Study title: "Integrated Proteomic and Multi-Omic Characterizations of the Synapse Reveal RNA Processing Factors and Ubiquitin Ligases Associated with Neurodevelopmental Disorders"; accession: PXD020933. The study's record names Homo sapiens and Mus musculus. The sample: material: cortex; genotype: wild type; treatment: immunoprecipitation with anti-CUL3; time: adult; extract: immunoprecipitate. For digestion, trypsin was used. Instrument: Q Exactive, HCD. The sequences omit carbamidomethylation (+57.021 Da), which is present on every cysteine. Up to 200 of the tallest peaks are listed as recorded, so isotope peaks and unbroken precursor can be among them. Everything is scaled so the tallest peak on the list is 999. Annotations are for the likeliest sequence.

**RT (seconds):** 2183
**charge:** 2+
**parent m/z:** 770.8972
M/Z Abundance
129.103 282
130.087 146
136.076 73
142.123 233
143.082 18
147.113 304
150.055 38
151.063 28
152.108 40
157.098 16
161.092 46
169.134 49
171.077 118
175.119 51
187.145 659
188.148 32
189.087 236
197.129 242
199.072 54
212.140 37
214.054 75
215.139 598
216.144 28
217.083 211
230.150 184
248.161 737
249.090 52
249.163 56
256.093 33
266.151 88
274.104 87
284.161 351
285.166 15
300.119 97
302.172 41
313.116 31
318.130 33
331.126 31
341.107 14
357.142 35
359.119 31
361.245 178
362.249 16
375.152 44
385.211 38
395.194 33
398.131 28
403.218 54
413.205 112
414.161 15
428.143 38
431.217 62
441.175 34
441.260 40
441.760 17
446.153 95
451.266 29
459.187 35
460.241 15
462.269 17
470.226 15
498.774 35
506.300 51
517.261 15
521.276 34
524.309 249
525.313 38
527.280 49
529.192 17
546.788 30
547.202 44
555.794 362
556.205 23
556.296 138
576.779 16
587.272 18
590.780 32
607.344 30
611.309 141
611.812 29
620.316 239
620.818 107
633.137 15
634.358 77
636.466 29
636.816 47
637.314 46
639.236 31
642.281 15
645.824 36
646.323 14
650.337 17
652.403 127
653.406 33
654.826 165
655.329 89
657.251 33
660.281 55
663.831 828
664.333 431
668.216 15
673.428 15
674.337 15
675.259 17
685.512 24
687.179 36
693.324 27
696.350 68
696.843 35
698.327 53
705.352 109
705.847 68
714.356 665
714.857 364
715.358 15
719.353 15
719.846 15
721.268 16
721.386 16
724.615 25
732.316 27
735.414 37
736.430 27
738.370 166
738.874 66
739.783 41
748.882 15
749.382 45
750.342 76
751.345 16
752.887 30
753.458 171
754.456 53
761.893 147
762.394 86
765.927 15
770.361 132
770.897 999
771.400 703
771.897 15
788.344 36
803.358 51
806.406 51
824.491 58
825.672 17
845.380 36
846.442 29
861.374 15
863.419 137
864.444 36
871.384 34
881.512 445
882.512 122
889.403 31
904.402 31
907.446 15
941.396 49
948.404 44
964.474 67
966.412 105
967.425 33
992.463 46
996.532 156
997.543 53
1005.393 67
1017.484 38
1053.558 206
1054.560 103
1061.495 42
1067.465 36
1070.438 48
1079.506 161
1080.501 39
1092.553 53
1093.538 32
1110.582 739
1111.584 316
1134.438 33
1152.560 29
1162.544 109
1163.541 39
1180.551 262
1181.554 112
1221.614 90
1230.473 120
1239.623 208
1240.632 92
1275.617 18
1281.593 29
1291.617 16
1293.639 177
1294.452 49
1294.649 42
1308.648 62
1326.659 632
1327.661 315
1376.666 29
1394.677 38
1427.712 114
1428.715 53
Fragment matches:
- y1, 147.113
- y2, 248.161
- y3, 361.245
- y4, 524.309
- y5, 652.403
- y6, 753.458
- y7, 824.491
- y8, 881.512
- y8(2+), 441.260
- y9, 996.532
- y9(2+), 498.774
- y10, 1053.558
- y10(2+), 527.280
- y11, 1110.582
- y11(2+), 555.794
- y12, 1239.623
- y12(2+), 620.316
- y13, 1326.659
- y13(2+), 663.831
- y14, 1427.712
- y14(2+), 714.356
- b2, 215.139
- b3, 302.172
- b4, 431.217
- b7, 660.281
- b9, 788.344
- b11, 1017.484
- b12, 1180.551
- b12(2+), 590.780
- b13, 1293.639
- b14, 1394.677
- y1-H2O, 129.103
- y1-NH3, 130.087
- y2-H2O, 230.150
- y4-H2O, 506.300
- y6-NH3, 736.430
- y11-H2O(2+), 546.788
- y12-H2O, 1221.614
- y12-H2O(2+), 611.309
- y13-H2O, 1308.648
- y13-H2O(2+), 654.826
- y14-H2O(2+), 705.352
- b2-H2O, 197.129
- b3-H2O, 284.161
- b4-H2O, 413.205
- b5-H2O, 470.226
- b10-H2O, 871.384
- b12-H2O, 1162.544
- b13-H2O, 1275.617
- b14-H2O, 1376.666
- a2, 187.145
- a4, 403.218
- a12, 1152.560
- prec-H2O(2+), 761.893
- prec(2+), 770.897
- int. TS-CO, 161.092
- int. TS-H2O, 171.077
- int. TS, 189.087
- int. SE-H2O, 199.072
- int. SE, 217.083
- int. SEG-H2O, 256.093
- int. SEG, 274.104
- int. TSE-H2O, 300.119
- int. TSE, 318.130
- int. SEGG, 331.126
- int. EGGD, 359.119
- int. TSEG, 375.152
- immonium Y, 136.076
- a2 isotope, 188.148
- b2 isotope, 216.144
- y2 isotope, 249.163
- b3-H2O isotope, 285.166
- y3 isotope, 362.249
- y8(2+) isotope, 441.760
- y4 isotope, 525.313
- y11(2+) isotope, 556.296
- y12-H2O(2+) isotope, 611.812
- y12(2+) isotope, 620.818
- y5 isotope, 653.406
- y13-H2O(2+) isotope, 655.329
- y13(2+) isotope, 664.333
- y14-H2O(2+) isotope, 705.847
- y14(2+) isotope, 714.857
- y14(2+) 2nd isotope, 715.358
- y6 isotope, 754.456
- prec-H2O(2+) isotope, 762.394
- prec(2+) isotope, 771.400
- prec(2+) 2nd isotope, 771.897
- y8 isotope, 882.512
- y9 isotope, 997.543
- y10 isotope, 1054.560
- y11 isotope, 1111.584
- b12-H2O isotope, 1163.541
- b12 isotope, 1181.554
- y12 isotope, 1240.632
- b13 isotope, 1294.649
- y13 isotope, 1327.661
- y14 isotope, 1428.715
ID: ITSEGGDGATKYITK (0.99)
Mods: none
Formula: C66H109N17O25
Intensity explained: 79%
Bonds covered: 14 of 14
Likely also present: TM[Oxidation]CECM[Oxidation]SCYLR, 2+, precursor 771.78. Ions: y1 175.119, b2 249.090, y3 451.266, y5 698.327, y7 1005.393, y8 1134.438